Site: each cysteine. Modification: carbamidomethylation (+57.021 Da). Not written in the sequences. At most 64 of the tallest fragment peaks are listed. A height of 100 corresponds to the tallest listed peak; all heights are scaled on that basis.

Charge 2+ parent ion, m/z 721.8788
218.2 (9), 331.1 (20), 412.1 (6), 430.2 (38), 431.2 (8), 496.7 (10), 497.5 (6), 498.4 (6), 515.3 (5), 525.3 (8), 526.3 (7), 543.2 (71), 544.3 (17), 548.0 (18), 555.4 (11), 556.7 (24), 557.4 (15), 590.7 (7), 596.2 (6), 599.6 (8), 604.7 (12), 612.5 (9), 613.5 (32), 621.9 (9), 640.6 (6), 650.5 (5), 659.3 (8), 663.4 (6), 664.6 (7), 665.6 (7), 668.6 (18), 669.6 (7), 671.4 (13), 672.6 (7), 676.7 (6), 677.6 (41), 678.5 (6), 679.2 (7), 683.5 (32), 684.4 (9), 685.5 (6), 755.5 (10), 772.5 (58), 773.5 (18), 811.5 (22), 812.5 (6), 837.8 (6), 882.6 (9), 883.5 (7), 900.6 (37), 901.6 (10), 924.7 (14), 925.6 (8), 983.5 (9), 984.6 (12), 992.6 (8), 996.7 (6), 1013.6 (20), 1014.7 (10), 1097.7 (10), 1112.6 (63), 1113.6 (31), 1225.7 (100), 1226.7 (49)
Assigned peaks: 218.2 y2 +QA; 772.5 y7; 900.6 y8 +K; 1013.6 y9 +L; 1112.6 y10 +V; 664.6 y12^2 +SQ; 430.2 b4; 543.2 b5 +L; 671.4 b6 +K; 882.6 b8 +PN; 983.5 b9 +T; 1225.7 b11 +EI; 613.5 b11^2; 677.6 b12^2 +Q; 755.5 y7-NH3; 996.7 y9-NH3; 498.4 y9-H2O^2; 412.1 b4-H2O; 525.3 b5-H2O; 515.3 a5; 331.1 b3 or y3; 548.0 y10-H2O^2 or b10-H2O^2; 556.7 y10^2 or b10^2; 431.2 b4 iso1; 544.3 b5 iso1; 773.5 y7 iso1; 901.6 y8 iso1; 1014.7 y9 iso1; 1113.6 y10 iso1; 1226.7 b11 iso1
Matches:
1. DSQVLKPNTEIQA, 0.99
PTMs: none | Calculated mass: 1441.7413 Da | Matched intensity: 70% | Backbone bonds with an ion: 9 of 12 | From protein: Small ribosomal subunit protein uS2 (rpsB, Q601Z3) | Position in protein: 306-318 | Precursor neutral mass: 1441.743 Da | Stretches of unproven order: S2-Q3, P7-N8, E10-I11

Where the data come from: Species in the dataset: Mesomycoplasma hyopneumoniae 232 and Mycoplasma feriruminatoris. The sample: strain: 232; material: cells; medium: Hayflick medium without glucose with 0.5% sodium pyruvate; time: 48 h growth. The protein sample was treated with trypsin for digestion. Which instrument and fragmentation? LTQ Orbitrap Velos and CID. Fragment tolerance: 0.5 m/z.